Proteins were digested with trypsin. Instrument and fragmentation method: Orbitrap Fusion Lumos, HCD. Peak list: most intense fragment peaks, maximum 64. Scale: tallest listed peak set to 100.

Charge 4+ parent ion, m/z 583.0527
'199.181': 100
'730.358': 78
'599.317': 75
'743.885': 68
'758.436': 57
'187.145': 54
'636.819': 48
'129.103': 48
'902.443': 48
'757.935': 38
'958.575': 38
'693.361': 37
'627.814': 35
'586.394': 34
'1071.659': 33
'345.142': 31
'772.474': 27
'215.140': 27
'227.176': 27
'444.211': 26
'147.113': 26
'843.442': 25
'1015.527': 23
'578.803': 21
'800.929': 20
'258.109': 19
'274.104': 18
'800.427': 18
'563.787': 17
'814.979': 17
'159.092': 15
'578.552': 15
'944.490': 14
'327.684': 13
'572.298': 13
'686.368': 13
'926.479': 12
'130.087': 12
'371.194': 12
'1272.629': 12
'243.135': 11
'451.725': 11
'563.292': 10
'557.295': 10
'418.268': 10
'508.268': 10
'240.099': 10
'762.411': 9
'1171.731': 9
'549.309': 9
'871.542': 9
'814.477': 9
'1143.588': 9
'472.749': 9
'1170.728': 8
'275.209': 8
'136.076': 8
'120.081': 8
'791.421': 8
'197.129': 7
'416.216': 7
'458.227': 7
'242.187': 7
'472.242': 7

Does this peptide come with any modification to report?
None to report.

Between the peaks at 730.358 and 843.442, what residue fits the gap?
Here the gap is 113.084, a match for leucine or isoleucine (L/I) with its residue mass of 113.084.

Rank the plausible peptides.
KIGGQDMLTIEQISEHMSAIK, 99%

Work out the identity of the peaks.
147.11 y1, 418.27 y4, 549.31 y5, 686.37 y6, 902.44 y8, 451.73 y8^2, 1015.53 y9, 508.27 y9^2, 1143.59 y10, 572.30 y10^2, 1272.63 y11, 636.82 y11^2, 693.36 y12^2, 743.89 y13^2, 800.43 y14^2, 242.19 b2, 599.32 b6, 730.36 b7, 843.44 b8, 944.49 b9, 472.75 b9^2, 129.10 y1-H2O, 130.09 y1-NH3, 563.29 y10-H2O^2, 563.79 y10-NH3^2, 627.81 y11-H2O^2, 791.42 y14-H2O^2, 926.48 b9-H2O, 578.55 p-H2O^4, 578.80 p-NH3^4, 187.15 int. LT-CO, 197.13 int. LT-H2O, 215.14 int. LT, 240.10 int. EQ-H2O, 243.14 int. IE, 258.11 int. EQ, 371.19 int. IEQ, 458.23 int. EQIS, 472.24 int. TIEQ, 800.93 y14^2 isotope